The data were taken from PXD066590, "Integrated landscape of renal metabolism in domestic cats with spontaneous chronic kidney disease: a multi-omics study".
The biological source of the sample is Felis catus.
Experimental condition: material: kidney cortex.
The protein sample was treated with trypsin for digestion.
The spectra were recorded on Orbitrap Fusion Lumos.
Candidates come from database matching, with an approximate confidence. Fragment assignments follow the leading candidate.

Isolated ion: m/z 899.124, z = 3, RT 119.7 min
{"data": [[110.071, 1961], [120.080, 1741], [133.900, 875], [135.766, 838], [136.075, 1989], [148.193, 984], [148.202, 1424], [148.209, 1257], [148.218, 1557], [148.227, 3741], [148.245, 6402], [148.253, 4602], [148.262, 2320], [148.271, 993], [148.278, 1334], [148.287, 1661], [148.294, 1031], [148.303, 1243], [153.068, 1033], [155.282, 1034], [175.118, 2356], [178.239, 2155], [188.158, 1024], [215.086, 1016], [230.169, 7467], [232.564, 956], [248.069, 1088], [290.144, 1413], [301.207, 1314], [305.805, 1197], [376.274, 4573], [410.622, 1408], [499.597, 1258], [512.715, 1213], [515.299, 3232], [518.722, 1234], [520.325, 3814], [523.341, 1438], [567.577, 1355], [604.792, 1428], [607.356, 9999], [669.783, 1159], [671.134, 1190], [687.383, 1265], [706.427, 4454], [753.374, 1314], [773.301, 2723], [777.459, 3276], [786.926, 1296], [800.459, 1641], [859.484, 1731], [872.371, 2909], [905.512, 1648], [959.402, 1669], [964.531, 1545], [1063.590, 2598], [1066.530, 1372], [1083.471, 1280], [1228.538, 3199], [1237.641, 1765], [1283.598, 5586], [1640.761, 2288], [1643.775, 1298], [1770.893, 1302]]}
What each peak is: y1 +K(tmt) 376.274, y3 +GS 520.325, y4 +S 607.356, y5 +V 706.427, y6 +A 777.459, y7 +Q 905.512, y9 +GT 1063.590, y11 +SS 1237.641, b6 773.301, b7 +V 872.371, b8 +S 959.402, b11-H2O 1228.538, imm H 110.071, imm Y 136.075, tag ion 230.169
Suggested sequence: YEHDDIVSTVSVLSSGTQAVSGSK(tmt)
ID confidence: high, 90%
Mods: a TMT 6/10/11-plex tag on K24; Elemental formula: C112[13C]4H188N29[15N]O43; Intensity explained: 39%; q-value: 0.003; Organism: Felis catus; Neutral mass: 2694.350 Da